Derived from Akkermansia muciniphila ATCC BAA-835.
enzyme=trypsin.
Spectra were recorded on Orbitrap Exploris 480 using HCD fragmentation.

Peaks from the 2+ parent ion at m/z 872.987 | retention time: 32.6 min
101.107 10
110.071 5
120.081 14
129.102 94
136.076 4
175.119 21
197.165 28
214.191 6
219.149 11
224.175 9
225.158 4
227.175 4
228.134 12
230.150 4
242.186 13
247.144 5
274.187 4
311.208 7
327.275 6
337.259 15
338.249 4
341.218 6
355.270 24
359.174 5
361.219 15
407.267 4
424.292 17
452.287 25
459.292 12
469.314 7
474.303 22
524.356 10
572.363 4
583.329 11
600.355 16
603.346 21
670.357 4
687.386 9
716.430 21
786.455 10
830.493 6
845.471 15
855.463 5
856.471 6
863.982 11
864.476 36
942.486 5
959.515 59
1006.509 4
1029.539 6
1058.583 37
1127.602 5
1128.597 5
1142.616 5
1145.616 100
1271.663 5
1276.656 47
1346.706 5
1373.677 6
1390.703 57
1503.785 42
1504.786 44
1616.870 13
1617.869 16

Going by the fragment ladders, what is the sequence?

For the precursor at m/z 872.987 in charge state 2+, the neutral mass is 1743.959 Da.

y ladder from the C-terminus, baseline water + proton = 19.018:
y1 175.119: +156.101 = R
y2 274.187: +99.068 = V
y3 361.219: +87.032 = S
y4 474.303: +113.084 = L/I
y5 603.346: +129.043 = E
y6 716.430: +113.084 = L/I
y7 845.471: +129.041 = E
y8 959.515: +114.044 = N
y9 1058.583: +99.068 = V
y10 1145.616: +87.033 = S
y11 1276.656: +131.040 = M
y12 1390.703: +114.047 = N
y13 1503.785: +113.082 = L/I
y14 1616.870: +113.085 = L/I
Whole peptide (MH+) minus the last y ion: 128.10 = K

With a proton (1.007) as the starting point, the b ladder from the N-terminus reads:
b2 242.186: +241.179 = perhaps K + L/I (order unknown)
b3 355.270: +113.084 = L/I
b4 469.314: +114.044 = N
b5 600.355: +131.041 = M
b6 687.386: +87.031 = S
b7 786.455: +99.069 = V
b9 1029.539: +243.084 = perhaps D + Q, or E + N, or G + W (order unknown)
b10 1142.616: +113.077 = L/I
b11 1271.663: +129.047 = E

The peptide comes out as KLLNMSVNEIELSVR, calculated mass 1743.955 Da. The masses do not tell L from I, so that choice is not read from the ladders.

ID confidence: 99%
Labelled peaks: [(101.107, "a1"), (175.119, "y1"), (214.191, "a2"), (224.175, "b2-H2O"), (225.158, "b2-NH3"), (227.175, "int. LL"), (228.134, "int. LN"), (242.186, "b2"), (274.187, "y2"), (327.275, "a3"), (337.259, "b3-H2O"), (341.218, "int. LLN"), (355.270, "b3"), (359.174, "int. LNM"), (361.219, "y3"), (452.287, "b4-NH3"), (469.314, "b4"), (474.303, "y4"), (583.329, "b5-NH3"), (600.355, "b5"), (603.346, "y5"), (670.357, "b6-NH3"), (687.386, "b6"), (716.430, "y6"), (786.455, "b7"), (845.471, "y7"), (863.982, "prec-H2O^2"), (864.476, "prec-NH3^2"), (942.486, "y8-NH3"), (959.515, "y8"), (1029.539, "b9"), (1058.583, "y9"), (1127.602, "y10-H2O"), (1128.597, "y10-NH3"), (1142.616, "b10"), (1145.616, "y10"), (1271.663, "b11"), (1276.656, "y11"), (1373.677, "y12-NH3"), (1390.703, "y12"), (1503.785, "y13"), (1504.786, "y13+i"), (1616.870, "y14"), (1617.869, "y14+i")]